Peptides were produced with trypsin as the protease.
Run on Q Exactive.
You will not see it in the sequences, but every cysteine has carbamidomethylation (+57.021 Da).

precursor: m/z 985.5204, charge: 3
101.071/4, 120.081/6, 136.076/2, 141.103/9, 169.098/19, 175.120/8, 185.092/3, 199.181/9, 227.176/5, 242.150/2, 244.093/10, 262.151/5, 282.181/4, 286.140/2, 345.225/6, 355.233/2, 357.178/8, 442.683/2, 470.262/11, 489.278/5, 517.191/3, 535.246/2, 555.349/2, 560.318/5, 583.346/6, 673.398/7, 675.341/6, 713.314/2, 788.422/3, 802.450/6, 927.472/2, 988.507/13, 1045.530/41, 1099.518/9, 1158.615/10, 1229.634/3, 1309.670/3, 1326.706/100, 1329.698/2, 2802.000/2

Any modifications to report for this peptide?
Nope.

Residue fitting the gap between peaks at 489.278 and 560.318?
Peak-to-peak difference 71.040; matches alanine (A), residue mass 71.037.

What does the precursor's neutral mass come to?
Computed: 2953.539 Da. Method: (m/z − 1.00728) × 3.

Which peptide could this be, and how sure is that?
ILQDISEGAGDLTTTLPAIGGEEIANLSR
Estimated confidence: 99%

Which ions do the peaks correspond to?
175.120 y1 | 262.151 y2 | 489.278 y4 | 560.318 y5 | 673.398 y6 | 802.450 y7 | 988.507 y9 | 1045.530 y10 | 1158.615 y11 | 1229.634 y12 | 1326.706 y13 | 227.176 b2 | 355.233 b3 | 470.262 b4 | 583.346 b5 | 927.472 b9 | 1099.518 b11 | 1309.670 y13-NH3 | 199.181 a2 | 555.349 a5 | 141.103 int(PA-CO) | 169.098 int(PA) | 242.150 int(LQ) | 244.093 int(QD) | 282.181 int(LPA) | 286.140 int(GDL) | 357.178 int(LQD) | 101.071 imm Q

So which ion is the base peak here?
m/z 1326.706 corresponds to y13, i.e. the last 13 residues (PAIGGEEIANLSR), charge 1+.

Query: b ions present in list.
b2, b3, b4, b5, b9 and b11.